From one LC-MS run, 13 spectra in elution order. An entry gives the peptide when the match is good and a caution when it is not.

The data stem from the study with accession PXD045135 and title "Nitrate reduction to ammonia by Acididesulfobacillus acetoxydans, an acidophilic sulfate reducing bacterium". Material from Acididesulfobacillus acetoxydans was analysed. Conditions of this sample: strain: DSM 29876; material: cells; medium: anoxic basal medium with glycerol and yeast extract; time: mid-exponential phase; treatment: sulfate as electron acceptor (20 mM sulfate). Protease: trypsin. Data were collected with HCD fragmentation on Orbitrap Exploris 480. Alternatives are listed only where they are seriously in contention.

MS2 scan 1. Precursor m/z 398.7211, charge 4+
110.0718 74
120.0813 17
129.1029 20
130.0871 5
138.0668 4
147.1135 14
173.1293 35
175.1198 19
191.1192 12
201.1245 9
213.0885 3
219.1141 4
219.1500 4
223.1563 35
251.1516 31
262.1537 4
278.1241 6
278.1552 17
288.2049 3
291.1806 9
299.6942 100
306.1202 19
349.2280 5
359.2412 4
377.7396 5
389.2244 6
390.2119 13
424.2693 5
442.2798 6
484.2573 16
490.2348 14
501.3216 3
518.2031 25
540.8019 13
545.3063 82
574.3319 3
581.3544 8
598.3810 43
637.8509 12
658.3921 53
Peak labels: {"120.0813": "imm. F", "175.1198": "y1", "191.1192": "a2", "219.1141": "b2", "262.1537": "y2", "390.2119": "y3", "574.3319": "y5", "637.8509": "y11(2+)"}
Candidate peptides:
1. AFVSNKKNEALQSR (confidence 0.90)
Calculated mass: 1590.8478 Da
Precursor error: +4.7 ppm
Intensity explained: 11%
Backbone bonds with an ion: 6 of 13
Protein: PrkA serine protein kinase C-terminal domain (DEACI_1900, A0A8S0XBH5)
Residues: 301-314
Residues the ladder does not order: A1-F2, S4-E9, A10-L11

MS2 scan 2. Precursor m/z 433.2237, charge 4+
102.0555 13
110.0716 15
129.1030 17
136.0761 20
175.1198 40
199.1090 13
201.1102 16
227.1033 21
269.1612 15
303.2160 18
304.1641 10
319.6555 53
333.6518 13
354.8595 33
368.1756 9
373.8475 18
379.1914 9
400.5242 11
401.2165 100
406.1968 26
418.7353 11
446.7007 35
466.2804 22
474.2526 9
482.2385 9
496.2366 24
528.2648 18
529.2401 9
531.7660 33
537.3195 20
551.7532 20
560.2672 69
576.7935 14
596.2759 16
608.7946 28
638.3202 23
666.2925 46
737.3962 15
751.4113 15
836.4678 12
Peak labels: {"102.0555": "imm. E", "175.1198": "y1", "201.1102": "y3(2+)", "304.1641": "y2", "373.8475": "b9(3+)", "401.2165": "y3", "406.1968": "b10(3+)", "551.7532": "b9-NH3(2+)", "560.2672": "b9(2+)", "608.7946": "b10(2+)"}
Candidate peptides:
1. KRETDM[Oxidation]RGEPLPER (confidence 0.90)
Calculated mass: 1728.8577 Da
Precursor error: +4.6 ppm
Intensity explained: 37%
Backbone bonds with an ion: 5 of 13
Protein: 4Fe-4S ferredoxin, iron-sulphur binding, conserved site (DEACI_0673, A0A8S0WLJ0)
Residues: 519-532
Residues the ladder does not order: K1-E9

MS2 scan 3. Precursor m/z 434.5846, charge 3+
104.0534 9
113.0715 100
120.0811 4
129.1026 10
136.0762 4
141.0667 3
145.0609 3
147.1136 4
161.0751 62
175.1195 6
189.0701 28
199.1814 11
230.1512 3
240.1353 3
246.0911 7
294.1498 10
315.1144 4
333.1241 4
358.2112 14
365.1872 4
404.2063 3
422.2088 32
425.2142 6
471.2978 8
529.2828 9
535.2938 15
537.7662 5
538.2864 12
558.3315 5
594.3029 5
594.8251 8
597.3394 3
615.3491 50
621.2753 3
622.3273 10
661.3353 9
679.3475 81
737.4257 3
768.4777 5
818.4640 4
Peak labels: {"175.1195": "y1", "199.1814": "a2", "471.2978": "y4-NH3", "529.2828": "y9-H2O(2+)", "538.2864": "y9(2+)", "594.8251": "y10(2+)", "818.4640": "y7"}
Candidate peptides:
1. LIEQSGWKGKR (confidence 0.90)
Calculated mass: 1300.7252 Da
Precursor error: +5.2 ppm
Intensity explained: 10%
Backbone bonds with an ion: 4 of 10
Protein: UDP-N-acetylenolpyruvoylglucosamine reductase (murB, A0A8S0XCW5)
Residues: 252-262
Residues the ladder does not order: E3-Q4, S5-K10
Probably co-isolated: GMGSIGAM[Oxidation]K [z=2] - y1 147.1136, b2 189.0701, b3 246.0911, y2 294.1498, b4 333.1241, y3 365.1872, y4 422.2088, y5 535.2938, y6 622.3273, y7 679.3475

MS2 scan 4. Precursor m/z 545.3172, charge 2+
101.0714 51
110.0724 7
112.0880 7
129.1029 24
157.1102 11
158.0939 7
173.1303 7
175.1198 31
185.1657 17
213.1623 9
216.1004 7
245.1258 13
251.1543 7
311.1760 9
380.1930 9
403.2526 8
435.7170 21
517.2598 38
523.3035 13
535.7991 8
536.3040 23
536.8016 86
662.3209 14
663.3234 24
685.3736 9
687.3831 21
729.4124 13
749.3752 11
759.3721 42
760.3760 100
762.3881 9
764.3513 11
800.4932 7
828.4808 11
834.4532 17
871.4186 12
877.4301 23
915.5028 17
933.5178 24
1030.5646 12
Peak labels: {"101.0714": "imm. Q", "112.0880": "imm. R-NH3", "157.1102": "y1-H2O", "158.0939": "y1-NH3", "175.1198": "y1", "245.1258": "y2-NH3", "403.2526": "b3", "536.3040": "p-H2O(2+)", "536.8016": "p-NH3(2+)", "687.3831": "y6", "729.4124": "b6", "828.4808": "b7", "834.4532": "y7", "915.5028": "b8", "933.5178": "y8"}
Candidate peptides:
1. RVFPTQVSR (confidence 0.99)
Calculated mass: 1088.6091 Da
Precursor error: +9.9 ppm
Intensity explained: 43%
Backbone bonds with an ion: 6 of 8
Protein: Methyltransferase domain protein (DEACI_0410, A0A8S0WLH5)
Residues: 275-283
Residues the ladder does not order: P4-Q6

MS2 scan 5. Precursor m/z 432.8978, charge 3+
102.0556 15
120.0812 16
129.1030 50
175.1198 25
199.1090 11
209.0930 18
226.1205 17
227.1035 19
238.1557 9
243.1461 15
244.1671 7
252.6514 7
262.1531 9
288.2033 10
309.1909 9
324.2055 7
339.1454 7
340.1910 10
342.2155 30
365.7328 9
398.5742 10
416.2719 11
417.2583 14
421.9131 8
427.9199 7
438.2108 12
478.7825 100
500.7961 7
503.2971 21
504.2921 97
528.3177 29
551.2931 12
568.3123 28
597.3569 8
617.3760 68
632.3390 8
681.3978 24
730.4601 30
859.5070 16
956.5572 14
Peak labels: {"102.0556": "imm. E", "175.1198": "y1", "243.1461": "y4-H2O(2+)", "288.2033": "y2", "339.1454": "b4", "438.2108": "b5", "503.2971": "y4", "551.2931": "b6", "632.3390": "y5"}
Candidate peptides:
1. SGHGVLNESQIR (confidence 0.90)
Calculated mass: 1295.6582 Da
Precursor error: +10.3 ppm
Intensity explained: 15%
Backbone bonds with an ion: 7 of 11
Protein: RmlC-like jelly roll fold (DEACI_2561, A0A8S0X5S4)
Residues: 2-13
Residues the ladder does not order: S1-G4, S9-Q10
Probably co-isolated: NKVPEILSNKR [z=3] - b3 342.2155, y3 417.2583, y4 504.2921, b5 568.3123, y5 617.3760, b6 681.3978, y6 730.4601, y7 859.5070, y8 956.5572

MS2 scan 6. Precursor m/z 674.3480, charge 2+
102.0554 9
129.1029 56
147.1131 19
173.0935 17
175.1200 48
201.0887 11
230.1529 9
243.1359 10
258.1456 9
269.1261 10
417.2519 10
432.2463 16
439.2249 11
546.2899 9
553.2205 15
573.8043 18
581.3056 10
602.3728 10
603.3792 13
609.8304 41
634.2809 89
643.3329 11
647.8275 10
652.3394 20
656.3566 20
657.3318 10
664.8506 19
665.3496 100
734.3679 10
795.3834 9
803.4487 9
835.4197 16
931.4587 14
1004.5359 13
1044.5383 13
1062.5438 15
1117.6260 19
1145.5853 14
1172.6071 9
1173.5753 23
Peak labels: {"102.0554": "a1", "175.1200": "y1", "243.1359": "int(EL)", "269.1261": "b2-NH3", "417.2519": "y3", "546.2899": "y4", "609.8304": "y10(2+)", "665.3496": "p-H2O(2+)", "734.3679": "y6", "835.4197": "y7", "931.4587": "b8", "1044.5383": "b9", "1062.5438": "y9", "1145.5853": "a10", "1173.5753": "b10"}
Candidate peptides:
1. ERNLTSTELER (confidence 0.99)
Calculated mass: 1346.6790 Da
Precursor error: +1.8 ppm
Intensity explained: 43%
Backbone bonds with an ion: 8 of 10
Protein: Six-hairpin glycosidase (DEACI_2447, A0A8S0W3K3)
Residues: 344-354
Residues the ladder does not order: N3-L4, S6-T7

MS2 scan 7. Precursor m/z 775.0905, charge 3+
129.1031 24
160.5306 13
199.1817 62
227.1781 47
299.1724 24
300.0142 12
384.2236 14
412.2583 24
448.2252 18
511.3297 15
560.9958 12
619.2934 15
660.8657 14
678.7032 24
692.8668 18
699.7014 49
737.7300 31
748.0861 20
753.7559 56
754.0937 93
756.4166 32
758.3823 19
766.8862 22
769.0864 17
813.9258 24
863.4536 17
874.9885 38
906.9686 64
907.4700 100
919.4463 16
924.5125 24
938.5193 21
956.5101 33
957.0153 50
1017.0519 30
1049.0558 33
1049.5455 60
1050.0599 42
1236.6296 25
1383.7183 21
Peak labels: {"129.1031": "y1-H2O", "199.1817": "a2", "227.1781": "b2", "299.1724": "int(LGQ)", "412.2583": "b4", "448.2252": "y4", "511.3297": "b5", "699.7014": "y20(3+)", "753.7559": "p-CH4SO(3+)", "754.0937": "p-CH4SO(3+) 13C", "756.4166": "y14(2+)", "769.0864": "p-H2O(3+)", "813.9258": "y15(2+)", "863.4536": "y16(2+)", "906.9686": "y17(2+)", "907.4700": "y17(2+) 13C", "924.5125": "y18-CH4SO(2+)", "938.5193": "b18(2+)", "956.5101": "y18(2+)", "957.0153": "y18(2+) 13C", "1017.0519": "y20-CH4SO(2+)", "1049.0558": "y20(2+)", "1383.7183": "y13"}
Candidate peptides:
1. LLGQVSVDKPSSDRPPKAPGM[Oxidation]K (confidence 0.90)
Calculated mass: 2322.2366 Da
Precursor error: +5.6 ppm
Intensity explained: 69%
Backbone bonds with an ion: 8 of 21
Protein: Threonylcarbamoyl-AMP synthase (DEACI_0371, A0A8S0WL05)
Residues: 209-230
Residues the ladder does not order: G3-Q4, P10-A18, P19-K22

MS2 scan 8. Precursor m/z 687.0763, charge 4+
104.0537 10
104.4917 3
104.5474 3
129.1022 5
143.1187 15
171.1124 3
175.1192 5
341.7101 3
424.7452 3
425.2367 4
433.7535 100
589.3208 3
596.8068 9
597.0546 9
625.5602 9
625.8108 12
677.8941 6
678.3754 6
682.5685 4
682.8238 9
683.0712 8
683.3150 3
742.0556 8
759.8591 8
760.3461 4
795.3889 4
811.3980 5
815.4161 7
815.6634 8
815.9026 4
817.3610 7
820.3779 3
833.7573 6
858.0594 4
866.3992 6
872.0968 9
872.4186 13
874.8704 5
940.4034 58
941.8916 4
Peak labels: {"104.0537": "imm. M", "175.1192": "y1", "341.7101": "y5(2+)", "424.7452": "y7-H2O(2+)", "425.2367": "y7-NH3(2+)", "433.7535": "y7(2+)", "589.3208": "y10(2+)", "596.8068": "y21(4+)", "597.0546": "y21(4+) 13C", "625.5602": "y22(4+)", "625.8108": "y22(4+) 13C", "682.5685": "p-H2O(4+)", "682.8238": "p-NH3(4+)", "683.0712": "p-NH3(4+) 13C", "795.3889": "y21(3+)", "833.7573": "y22(3+)", "872.0968": "y23(3+)", "940.4034": "b17(2+)"}
Candidate peptides:
1. MDDGSNYEGRGTERPVDPSHLTRR (confidence 0.90)
Calculated mass: 2744.2685 Da
Precursor error: +2.8 ppm
Intensity explained: 67%
Backbone bonds with an ion: 7 of 23
Protein: G5 domain protein (DEACI_0788, A0A8S0VYA3)
Residues: 1-24
Residues the ladder does not order: G4-R14, P15-D17, P18-S19, H20-R23

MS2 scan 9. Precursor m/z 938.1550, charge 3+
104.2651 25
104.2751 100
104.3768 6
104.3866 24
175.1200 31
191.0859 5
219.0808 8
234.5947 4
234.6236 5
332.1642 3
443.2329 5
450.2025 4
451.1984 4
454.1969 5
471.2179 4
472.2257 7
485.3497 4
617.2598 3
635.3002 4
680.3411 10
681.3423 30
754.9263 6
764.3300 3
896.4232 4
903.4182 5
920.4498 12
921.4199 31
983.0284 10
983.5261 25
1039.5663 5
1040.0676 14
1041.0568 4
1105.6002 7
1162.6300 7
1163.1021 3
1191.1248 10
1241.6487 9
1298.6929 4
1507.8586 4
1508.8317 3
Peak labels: {"191.0859": "a2", "219.0808": "b2", "332.1642": "b3", "472.2257": "b5-H2O", "485.3497": "y4", "983.0284": "y20(2+)", "1039.5663": "y21(2+)", "1507.8586": "y14"}
Candidate peptides:
1. SMITGNMIGGSAGQPPKKDEAAGEPLKK (confidence 0.60)

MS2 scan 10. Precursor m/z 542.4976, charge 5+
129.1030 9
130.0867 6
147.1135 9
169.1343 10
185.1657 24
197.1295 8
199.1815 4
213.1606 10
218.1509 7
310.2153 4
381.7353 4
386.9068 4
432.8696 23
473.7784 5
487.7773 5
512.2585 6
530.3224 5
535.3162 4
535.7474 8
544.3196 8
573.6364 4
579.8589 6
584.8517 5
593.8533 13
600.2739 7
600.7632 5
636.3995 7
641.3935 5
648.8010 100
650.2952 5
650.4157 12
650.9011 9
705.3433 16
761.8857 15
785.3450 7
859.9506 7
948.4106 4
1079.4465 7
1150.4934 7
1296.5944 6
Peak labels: {"129.1030": "y1-H2O", "130.0867": "y1-NH3", "147.1135": "y1", "169.1343": "int(PV-CO)", "185.1657": "a2", "197.1295": "int(PV)", "213.1606": "b2", "218.1509": "y2", "310.2153": "int(PVL)", "432.8696": "y11(3+)", "512.2585": "y4", "535.3162": "b11-H2O(2+)", "535.7474": "y9(2+)", "544.3196": "b11(2+)", "573.6364": "y15(3+)", "584.8517": "b12-H2O(2+)", "593.8533": "b12(2+)", "600.2739": "y10(2+)", "641.3935": "b13-H2O(2+)", "648.8010": "y11(2+)", "705.3433": "y12(2+)", "761.8857": "y13(2+)", "859.9506": "y15(2+)", "1296.5944": "y11"}
Candidate peptides:
1. LVSPHGGKLTPVLLPESERADYMAK (confidence 0.90)
Calculated mass: 2707.4367 Da
Precursor error: +5.5 ppm
Intensity explained: 77%
Backbone bonds with an ion: 11 of 24
Protein: Sulfate adenylyltransferase (sat, A0A8S0WL52)
Residues: 5-29
Residues the ladder does not order: L1-V2, S3-T10, S17-D21, Y22-M23

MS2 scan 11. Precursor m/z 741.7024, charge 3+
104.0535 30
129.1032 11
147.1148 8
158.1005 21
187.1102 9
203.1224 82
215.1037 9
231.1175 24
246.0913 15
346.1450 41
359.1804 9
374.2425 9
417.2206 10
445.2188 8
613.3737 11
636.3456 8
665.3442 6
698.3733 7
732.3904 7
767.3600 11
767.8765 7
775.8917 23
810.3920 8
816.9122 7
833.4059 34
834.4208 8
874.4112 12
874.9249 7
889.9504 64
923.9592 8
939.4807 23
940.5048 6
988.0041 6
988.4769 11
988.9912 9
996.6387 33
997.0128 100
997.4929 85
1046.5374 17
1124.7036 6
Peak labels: {"104.0535": "imm. M", "129.1032": "y1-H2O", "147.1148": "y1", "187.1102": "int(VD-CO)", "203.1224": "a2", "215.1037": "int(VD)", "231.1175": "b2", "346.1450": "b3", "374.2425": "y3", "417.2206": "a4", "445.2188": "b4", "636.3456": "y5", "732.3904": "y12(2+)", "775.8917": "y13(2+)", "833.4059": "y14(2+)", "874.4112": "b8", "889.9504": "y15(2+)", "939.4807": "y16(2+)", "988.0041": "y17-H2O(2+)", "988.4769": "y17-NH3(2+)", "997.0128": "y17(2+)", "1046.5374": "y18(2+)"}
Candidate peptides:
1. MVDVLDSNHSRYAVFDQVK (confidence 0.99)
Calculated mass: 2222.0790 Da
Precursor error: +2.9 ppm
Intensity explained: 67%
Backbone bonds with an ion: 11 of 18
Protein: Alcohol dehydrogenase (DEACI_1273, A0A8S0X475)
Residues: 57-75
Residues the ladder does not order: H9-V14, F15-D16, Q17-V18

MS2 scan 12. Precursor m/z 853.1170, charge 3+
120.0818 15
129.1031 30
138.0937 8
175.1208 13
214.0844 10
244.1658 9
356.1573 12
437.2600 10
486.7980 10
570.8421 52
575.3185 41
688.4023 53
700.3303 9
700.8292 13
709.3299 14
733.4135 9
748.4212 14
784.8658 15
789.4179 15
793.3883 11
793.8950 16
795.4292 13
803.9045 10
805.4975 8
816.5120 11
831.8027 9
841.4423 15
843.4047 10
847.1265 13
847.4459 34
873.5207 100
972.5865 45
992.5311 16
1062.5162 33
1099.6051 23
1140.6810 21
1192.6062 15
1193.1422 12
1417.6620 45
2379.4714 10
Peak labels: {"120.0818": "imm. F", "175.1208": "y1", "214.0844": "b3-H2O", "356.1573": "int(PGSN)", "437.2600": "y8(2+)", "486.7980": "y9(2+)", "570.8421": "y11(2+)", "575.3185": "y5", "688.4023": "y6", "700.3303": "b14-H2O(2+)", "700.8292": "b14-NH3(2+)", "709.3299": "b14(2+)", "748.4212": "y15(2+)", "784.8658": "b16-NH3(2+)", "793.3883": "b16(2+)", "793.8950": "b16(2+) 13C", "816.5120": "y7", "847.1265": "p-H2O(3+)", "847.4459": "p-NH3(3+)", "873.5207": "y8", "972.5865": "y9", "1062.5162": "b10", "1140.6810": "y11", "1417.6620": "b14"}
Candidate peptides:
1. SSGEGMFRPLPGSNPAVGKIGELTR (confidence 0.90)
Calculated mass: 2556.3119 Da
Precursor error: +6.8 ppm
Intensity explained: 74%
Backbone bonds with an ion: 8 of 24
Protein: GTP cyclohydrolase 1 type 2 homolog (DEACI_4038, A0A8S0Y4T4)
Residues: 179-203
Residues the ladder does not order: S1-L10, P11-N14, P15-A16, G21-T24

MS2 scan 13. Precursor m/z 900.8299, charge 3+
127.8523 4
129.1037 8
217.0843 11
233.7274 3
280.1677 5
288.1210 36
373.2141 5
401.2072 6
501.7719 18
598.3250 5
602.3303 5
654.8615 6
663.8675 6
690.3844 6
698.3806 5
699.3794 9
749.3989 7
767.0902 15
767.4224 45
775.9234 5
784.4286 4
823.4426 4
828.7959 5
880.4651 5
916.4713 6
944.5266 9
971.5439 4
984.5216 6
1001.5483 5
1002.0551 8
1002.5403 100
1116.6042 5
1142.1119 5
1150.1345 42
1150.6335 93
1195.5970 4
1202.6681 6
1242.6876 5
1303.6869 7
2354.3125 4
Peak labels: {"288.1210": "int(ATD)", "501.7719": "y10(2+)", "598.3250": "b12-H2O(2+)", "602.3303": "y6", "654.8615": "b13-H2O(2+)", "663.8675": "b13(2+)", "690.3844": "b14-H2O(2+)", "699.3794": "b14(2+)", "749.3989": "y7", "784.4286": "b8-NH3", "916.4713": "b9", "984.5216": "y10-H2O", "1002.5403": "y10", "1202.6681": "y12", "1303.6869": "y13"}
Candidate peptides:
1. TKQGTIATDPVTLATSIPGVFAGGEIR (confidence 0.90)
Calculated mass: 2699.4494 Da
Precursor error: +6.8 ppm
Intensity explained: 42%
Backbone bonds with an ion: 7 of 26
Protein: Dihydroprymidine dehydrogenase domain II, 4Fe-4S cluster (DEACI_4127, A0A8S0WRH5)
Residues: 507-533
Residues the ladder does not order: T1-D9, P10-L13, S16-I17, P18-V20, A22-R27